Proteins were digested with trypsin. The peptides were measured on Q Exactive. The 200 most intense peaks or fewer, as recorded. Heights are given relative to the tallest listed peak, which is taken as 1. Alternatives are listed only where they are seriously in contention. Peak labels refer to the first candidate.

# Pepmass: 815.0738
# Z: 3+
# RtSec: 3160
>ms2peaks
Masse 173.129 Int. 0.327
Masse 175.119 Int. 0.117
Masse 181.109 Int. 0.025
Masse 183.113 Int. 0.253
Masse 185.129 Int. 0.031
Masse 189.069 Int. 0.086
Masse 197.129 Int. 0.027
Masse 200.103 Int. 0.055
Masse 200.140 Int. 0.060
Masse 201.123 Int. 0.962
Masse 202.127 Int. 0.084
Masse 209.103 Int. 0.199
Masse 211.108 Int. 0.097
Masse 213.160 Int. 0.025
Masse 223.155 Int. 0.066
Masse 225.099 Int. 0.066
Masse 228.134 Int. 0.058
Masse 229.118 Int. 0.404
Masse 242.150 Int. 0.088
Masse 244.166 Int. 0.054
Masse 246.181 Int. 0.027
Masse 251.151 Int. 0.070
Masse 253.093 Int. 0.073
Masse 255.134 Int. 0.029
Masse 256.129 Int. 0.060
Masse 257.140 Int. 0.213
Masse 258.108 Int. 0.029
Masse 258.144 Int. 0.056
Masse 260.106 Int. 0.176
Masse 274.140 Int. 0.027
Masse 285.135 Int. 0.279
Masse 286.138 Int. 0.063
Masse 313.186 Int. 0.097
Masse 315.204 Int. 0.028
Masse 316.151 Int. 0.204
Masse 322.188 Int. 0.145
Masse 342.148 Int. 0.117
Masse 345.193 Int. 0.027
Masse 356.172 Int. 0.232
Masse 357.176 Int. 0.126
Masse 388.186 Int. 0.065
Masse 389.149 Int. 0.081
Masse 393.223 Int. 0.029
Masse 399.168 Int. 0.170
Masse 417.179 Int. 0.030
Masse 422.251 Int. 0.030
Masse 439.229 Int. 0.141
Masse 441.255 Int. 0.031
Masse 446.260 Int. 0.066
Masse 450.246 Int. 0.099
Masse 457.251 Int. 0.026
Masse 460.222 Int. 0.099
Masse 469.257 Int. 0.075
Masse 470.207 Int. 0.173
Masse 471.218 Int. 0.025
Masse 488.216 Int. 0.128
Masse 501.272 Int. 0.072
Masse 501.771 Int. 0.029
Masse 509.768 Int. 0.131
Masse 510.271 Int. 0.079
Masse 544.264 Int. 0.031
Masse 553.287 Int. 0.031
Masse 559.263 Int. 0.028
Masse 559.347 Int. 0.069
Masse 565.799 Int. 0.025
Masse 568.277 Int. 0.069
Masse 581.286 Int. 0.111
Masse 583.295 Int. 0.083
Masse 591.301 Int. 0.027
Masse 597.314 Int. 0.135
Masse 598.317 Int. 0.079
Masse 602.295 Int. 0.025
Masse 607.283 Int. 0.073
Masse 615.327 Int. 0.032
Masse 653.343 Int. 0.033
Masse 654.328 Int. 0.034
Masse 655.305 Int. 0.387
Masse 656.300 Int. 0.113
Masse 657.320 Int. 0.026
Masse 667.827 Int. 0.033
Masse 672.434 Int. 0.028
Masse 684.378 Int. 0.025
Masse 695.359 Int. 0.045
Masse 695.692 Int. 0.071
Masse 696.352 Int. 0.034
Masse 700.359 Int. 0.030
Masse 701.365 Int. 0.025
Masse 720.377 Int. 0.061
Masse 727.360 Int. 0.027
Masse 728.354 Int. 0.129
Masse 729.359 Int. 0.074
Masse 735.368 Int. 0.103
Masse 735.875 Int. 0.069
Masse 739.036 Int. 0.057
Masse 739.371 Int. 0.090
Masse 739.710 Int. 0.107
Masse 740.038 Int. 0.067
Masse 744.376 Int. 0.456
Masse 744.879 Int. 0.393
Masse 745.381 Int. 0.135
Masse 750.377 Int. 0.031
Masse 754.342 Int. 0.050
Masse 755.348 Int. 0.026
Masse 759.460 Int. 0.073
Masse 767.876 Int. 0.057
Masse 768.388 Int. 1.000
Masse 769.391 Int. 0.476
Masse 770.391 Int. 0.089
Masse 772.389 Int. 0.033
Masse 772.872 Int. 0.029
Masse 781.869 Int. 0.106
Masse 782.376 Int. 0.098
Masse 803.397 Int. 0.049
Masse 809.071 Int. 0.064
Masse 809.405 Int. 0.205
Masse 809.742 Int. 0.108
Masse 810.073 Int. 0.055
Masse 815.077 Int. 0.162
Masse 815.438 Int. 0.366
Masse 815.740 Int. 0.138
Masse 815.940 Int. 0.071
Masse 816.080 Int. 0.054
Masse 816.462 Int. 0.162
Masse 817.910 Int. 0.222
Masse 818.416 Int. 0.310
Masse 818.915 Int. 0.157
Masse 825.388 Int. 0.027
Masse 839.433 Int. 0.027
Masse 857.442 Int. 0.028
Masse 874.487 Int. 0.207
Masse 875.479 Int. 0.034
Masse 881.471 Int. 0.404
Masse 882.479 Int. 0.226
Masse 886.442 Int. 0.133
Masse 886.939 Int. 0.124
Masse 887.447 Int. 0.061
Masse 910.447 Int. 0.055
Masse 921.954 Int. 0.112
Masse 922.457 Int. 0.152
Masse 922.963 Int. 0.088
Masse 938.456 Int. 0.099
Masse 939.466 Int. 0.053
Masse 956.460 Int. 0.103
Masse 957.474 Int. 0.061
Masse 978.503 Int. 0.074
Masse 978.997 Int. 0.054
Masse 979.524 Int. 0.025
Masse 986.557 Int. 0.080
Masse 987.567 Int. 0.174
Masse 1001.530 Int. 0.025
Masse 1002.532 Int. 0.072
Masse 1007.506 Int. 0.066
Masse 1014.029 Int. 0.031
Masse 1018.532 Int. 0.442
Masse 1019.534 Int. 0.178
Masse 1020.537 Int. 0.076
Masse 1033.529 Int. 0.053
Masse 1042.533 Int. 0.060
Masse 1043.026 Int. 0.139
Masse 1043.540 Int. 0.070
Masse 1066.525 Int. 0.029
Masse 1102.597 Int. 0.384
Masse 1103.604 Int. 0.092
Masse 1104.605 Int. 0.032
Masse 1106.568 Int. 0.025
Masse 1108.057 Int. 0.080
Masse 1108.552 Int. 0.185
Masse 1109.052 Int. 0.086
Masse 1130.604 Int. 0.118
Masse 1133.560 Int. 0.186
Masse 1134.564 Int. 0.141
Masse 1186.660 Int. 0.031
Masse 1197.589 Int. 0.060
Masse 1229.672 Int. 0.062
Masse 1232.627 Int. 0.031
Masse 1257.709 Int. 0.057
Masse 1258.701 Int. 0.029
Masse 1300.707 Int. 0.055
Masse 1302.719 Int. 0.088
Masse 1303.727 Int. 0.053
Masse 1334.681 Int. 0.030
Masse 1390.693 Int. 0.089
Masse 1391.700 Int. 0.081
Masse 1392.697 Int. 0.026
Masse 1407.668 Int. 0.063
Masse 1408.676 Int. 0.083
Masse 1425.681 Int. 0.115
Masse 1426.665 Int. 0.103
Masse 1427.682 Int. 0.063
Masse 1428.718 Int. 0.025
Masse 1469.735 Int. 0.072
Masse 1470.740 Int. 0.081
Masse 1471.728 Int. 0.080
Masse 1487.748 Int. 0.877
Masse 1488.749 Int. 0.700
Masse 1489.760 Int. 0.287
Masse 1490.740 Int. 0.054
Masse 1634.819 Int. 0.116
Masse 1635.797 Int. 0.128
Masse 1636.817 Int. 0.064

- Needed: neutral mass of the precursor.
  It comes to 2442.200 Da, via (m/z − 1.00728) × 3.

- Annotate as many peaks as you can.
  y_1 = 175.119, int AH-CO = 181.109, int AI = 185.129, int MG = 189.069, a_2 = 201.123, a_2 isotope = 202.127, int AH = 209.103, b_2-H2O = 211.108, int HI-CO = 223.155, int DH-CO = 225.099, b_2 = 229.118, int GAI = 242.150, int HI = 251.151, int DH = 253.093, int PGT = 256.129, int HF-CO = 257.140, int GTV = 258.144, int MGA = 260.106, int HF = 285.135, int HF isotope = 286.138, int GAIA = 313.186, int TVD = 316.151, int IAH = 322.188, b_3-H2O = 342.148, int AHF = 356.172, int AHF isotope = 357.176, int AIAH = 393.223, b_4-H2O = 399.168, b_4 = 417.179, y_3 = 439.229, a_5 = 460.222, int IAHF = 469.257, b_5-H2O = 470.207, b_5 = 488.216, y_8^2 = 509.768, y_8^2 isotope = 510.271, y_4 = 568.277, b_6-H2O = 583.295, int PGTVDH = 607.283, b_7-H2O = 654.328, y_5 = 655.305, y_19^3 = 695.359, y_19^3 isotope = 695.692, y_13-H2O^2 = 735.368, y_13-H2O^2 isotope = 735.875, y_20^3 = 739.036, y_20^3 isotope = 739.371, y_20^3 2nd isotope = 739.710, y_20^3 3rd isotope = 740.038, y_13^2 = 744.376, y_13^2 isotope = 744.879, y_13^2 2nd isotope = 745.381, y_6-H2O = 750.377, y_6 = 768.388, y_6 isotope = 769.391, y_6 2nd isotope = 770.391, b_15-H2O^2 = 772.872, b_15^2 = 781.869, b_15^2 isotope = 782.376, p-H2O^3 = 809.071, b_8 = 809.405, p^3 = 815.077, y_14^2 = 817.910, y_14^2 isotope = 818.416, y_14^2 2nd isotope = 818.915, y_7 = 881.471, y_7 isotope = 882.479, y_15^2 = 886.442, y_15^2 isotope = 886.939, y_15^2 2nd isotope = 887.447, y_16^2 = 921.954, y_16^2 isotope = 922.457, y_16^2 2nd isotope = 922.963, b_9 = 956.460, y_17^2 = 978.503, y_17^2 isotope = 978.997, y_18^2 = 1014.029, y_8 = 1018.532, y_8 isotope = 1019.534, y_8 2nd isotope = 1020.537, y_19-H2O^2 = 1033.529, y_19^2 = 1042.533, y_19^2 isotope = 1043.026, y_20^2 = 1108.057, y_20^2 isotope = 1108.552, y_20^2 2nd isotope = 1109.052, y_9 = 1133.560, y_9 isotope = 1134.564, y_10 = 1232.627, y_12 = 1390.693, y_12 isotope = 1391.700, y_12 2nd isotope = 1392.697, b_14-H2O = 1407.668, b_14-H2O isotope = 1408.676, b_14 = 1425.681, y_13-H2O = 1469.735, y_13-H2O isotope = 1470.740, y_13 = 1487.748, y_13 isotope = 1488.749, y_13 2nd isotope = 1489.760, y_14 = 1634.819

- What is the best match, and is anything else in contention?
  EVMGAIAHFPGTVDHILSEYTR (99%)